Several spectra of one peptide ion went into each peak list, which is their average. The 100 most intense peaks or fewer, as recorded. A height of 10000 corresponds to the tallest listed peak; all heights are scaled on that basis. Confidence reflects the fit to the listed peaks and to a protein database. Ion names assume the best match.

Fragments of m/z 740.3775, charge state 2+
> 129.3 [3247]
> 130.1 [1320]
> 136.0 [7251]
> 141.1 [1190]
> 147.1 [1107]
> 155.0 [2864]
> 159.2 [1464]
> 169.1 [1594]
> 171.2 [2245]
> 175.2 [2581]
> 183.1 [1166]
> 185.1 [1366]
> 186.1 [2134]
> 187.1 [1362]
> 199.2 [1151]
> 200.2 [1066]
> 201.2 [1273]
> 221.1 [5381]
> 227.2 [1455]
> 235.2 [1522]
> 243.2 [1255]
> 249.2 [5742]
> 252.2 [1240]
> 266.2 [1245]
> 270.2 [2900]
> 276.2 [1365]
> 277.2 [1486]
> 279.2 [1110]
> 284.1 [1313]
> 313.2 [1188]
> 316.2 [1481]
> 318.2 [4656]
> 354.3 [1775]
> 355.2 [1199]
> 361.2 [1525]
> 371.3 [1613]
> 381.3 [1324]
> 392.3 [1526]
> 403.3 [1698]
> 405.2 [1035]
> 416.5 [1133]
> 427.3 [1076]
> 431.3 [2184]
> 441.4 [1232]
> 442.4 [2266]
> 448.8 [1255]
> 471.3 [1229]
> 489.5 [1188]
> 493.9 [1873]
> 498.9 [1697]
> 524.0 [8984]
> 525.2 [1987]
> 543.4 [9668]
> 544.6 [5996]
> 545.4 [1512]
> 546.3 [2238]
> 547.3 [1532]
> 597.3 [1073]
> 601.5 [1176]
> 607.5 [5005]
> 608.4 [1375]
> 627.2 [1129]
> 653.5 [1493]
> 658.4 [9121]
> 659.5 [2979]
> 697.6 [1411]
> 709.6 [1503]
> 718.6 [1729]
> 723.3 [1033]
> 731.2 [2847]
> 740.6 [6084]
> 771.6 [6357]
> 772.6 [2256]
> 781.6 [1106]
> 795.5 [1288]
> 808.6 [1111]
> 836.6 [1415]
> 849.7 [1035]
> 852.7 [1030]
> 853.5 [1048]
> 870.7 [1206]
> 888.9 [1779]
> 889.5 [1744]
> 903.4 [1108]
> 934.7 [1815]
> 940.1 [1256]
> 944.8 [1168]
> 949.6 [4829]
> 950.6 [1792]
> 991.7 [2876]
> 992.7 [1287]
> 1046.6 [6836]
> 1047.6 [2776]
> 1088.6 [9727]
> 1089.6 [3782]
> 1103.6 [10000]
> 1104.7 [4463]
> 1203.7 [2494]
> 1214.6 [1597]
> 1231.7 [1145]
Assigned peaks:
175.2	y1
371.3	y3
442.4	y4
543.4	y5
658.4	y6
771.6	y7
934.7	y8
991.7	y9
1088.6	y10
1203.7	y11
277.2	b2
392.3	b3
546.3	b5
354.3	y3-17
471.3	b4-18
249.2	a2
136.0	Imm-Y
659.5	y6 M+1
772.6	y7 M+1
992.7	y9 M+1
1089.6	y10 M+1
Possible peptides:
  IYDPGYLN(deam)TAPVR [near certain]
Order not fixed by the main ion series: I1-Y2, P11-V12

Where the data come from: The sample originates from Zea mays. Fragmented using HCD. Fragment masses are of low resolution, good to about 0.5 m/z.